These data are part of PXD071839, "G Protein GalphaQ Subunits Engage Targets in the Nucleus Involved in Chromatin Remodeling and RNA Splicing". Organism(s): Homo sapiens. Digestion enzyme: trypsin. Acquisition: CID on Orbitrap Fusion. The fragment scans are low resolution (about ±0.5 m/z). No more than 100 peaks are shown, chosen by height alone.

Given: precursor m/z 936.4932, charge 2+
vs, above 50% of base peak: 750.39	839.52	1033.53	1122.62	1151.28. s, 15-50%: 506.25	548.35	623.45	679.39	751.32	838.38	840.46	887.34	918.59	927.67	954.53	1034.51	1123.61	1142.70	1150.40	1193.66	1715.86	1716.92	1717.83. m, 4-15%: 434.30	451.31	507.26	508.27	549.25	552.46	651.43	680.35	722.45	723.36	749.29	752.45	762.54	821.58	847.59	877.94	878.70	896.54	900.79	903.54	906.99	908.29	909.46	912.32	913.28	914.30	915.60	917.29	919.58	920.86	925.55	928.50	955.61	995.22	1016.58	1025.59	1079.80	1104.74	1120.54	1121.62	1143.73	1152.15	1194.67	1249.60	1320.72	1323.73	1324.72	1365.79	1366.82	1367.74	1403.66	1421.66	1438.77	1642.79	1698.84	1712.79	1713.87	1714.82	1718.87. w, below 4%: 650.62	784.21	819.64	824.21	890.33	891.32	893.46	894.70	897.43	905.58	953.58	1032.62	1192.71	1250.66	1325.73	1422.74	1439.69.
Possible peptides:
1. (tmtpro)-ENMAPAN(deam)SEATK(tmtpro), high
Calculated mass: 1870.9592 Da
Precursor error: +6.8 ppm
Bonds covered: 11 of 11
Protein: Rab11 family-interacting protein 1 (RAB11FIP1, Q6WKZ4)
Precursor neutral mass: 1870.972 Da
Order taken from the database: none
Interpreted peaks:
451.31: y1 +K(tmtpro)
552.46: y2 +T
623.45: y3 +A
752.45: y4 +E
839.52: y5 +S
954.53: y6 +N(deam)
1025.59: y7 +A
1122.62: y8 +P
1193.66: y9 +A
1324.72: y10 +M
1438.77: y11 +N
434.30: b1 +(tmtpro)-E
548.35: b2 +N
679.39: b3 +M
750.39: b4 +A
847.59: b5 +P
918.59: b6 +A
1033.53: b7 +N(deam)
1120.54: b8 +S
1249.60: b9 +E
1320.72: b10 +A
1421.66: b11 +T
821.58: y5-H2O
1016.58: b7-NH3
1403.66: b11-H2O
651.43: a3
722.45: a4
927.67: parent-H2O++
549.25: b2 iso1
680.35: b3 iso1
751.32: b4 iso1
840.46: y5 iso1
919.58: b6 iso1
955.61: y6 iso1
1034.51: b7 iso1
1123.61: y8 iso1
1194.67: y9 iso1
1250.66: b9 iso1
1325.73: y10 iso1
1422.74: b11 iso1
1439.69: y11 iso1